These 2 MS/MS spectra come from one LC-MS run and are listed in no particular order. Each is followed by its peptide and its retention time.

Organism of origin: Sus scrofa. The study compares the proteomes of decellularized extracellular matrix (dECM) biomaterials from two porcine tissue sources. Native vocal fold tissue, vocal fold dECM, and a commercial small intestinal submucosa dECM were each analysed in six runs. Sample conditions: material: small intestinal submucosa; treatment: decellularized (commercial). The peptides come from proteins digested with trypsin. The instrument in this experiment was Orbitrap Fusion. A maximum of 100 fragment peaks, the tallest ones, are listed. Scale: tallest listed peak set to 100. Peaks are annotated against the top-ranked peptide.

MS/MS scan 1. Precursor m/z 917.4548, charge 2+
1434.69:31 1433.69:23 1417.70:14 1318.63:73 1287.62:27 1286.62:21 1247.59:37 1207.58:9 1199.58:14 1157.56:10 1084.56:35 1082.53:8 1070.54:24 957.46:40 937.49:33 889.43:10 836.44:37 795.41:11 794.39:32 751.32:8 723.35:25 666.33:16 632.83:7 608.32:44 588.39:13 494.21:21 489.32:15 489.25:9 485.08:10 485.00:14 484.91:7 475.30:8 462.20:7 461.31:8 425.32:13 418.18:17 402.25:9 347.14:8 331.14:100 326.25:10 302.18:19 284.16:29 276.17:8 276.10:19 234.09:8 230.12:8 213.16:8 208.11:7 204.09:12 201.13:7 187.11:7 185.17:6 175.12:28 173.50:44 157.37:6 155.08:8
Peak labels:
y1+	175.12
y6+	608.32
y7+	723.35
y8+	794.39
y9+	957.46
y10+	1070.54
y11+	1199.58
y12+	1286.62
y13+	1433.69
b3+	302.18
b3-H2O+	284.16
y12+ iso1	1287.62
y13+ iso1	1434.69
Best candidate: TSIVFSEIYAN[Deamidated]GTFGAR (secure, 99%)
RT: 91.5 min

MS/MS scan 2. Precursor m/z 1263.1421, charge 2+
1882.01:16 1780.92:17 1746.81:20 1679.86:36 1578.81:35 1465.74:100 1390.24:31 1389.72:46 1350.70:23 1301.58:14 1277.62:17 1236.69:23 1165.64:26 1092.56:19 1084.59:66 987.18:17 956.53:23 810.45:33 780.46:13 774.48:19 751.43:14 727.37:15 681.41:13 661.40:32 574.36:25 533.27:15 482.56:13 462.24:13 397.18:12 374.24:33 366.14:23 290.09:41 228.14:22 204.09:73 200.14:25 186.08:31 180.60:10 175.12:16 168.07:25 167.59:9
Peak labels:
y3+	374.24
y5+	574.36
y6+	661.40
y7+	774.48
y10+	1165.64
y12+	1350.70
y13+	1465.74
y14+	1578.81
y15+	1679.86
y16+	1780.92
y17+	1882.01
b2+	228.14
b7-H2O+	727.37
a2+	200.14
Best candidate: QVLSSETTTLN[Deamidated]NANNYLSTVNIK (probable, 95%)
RT: 80.6 min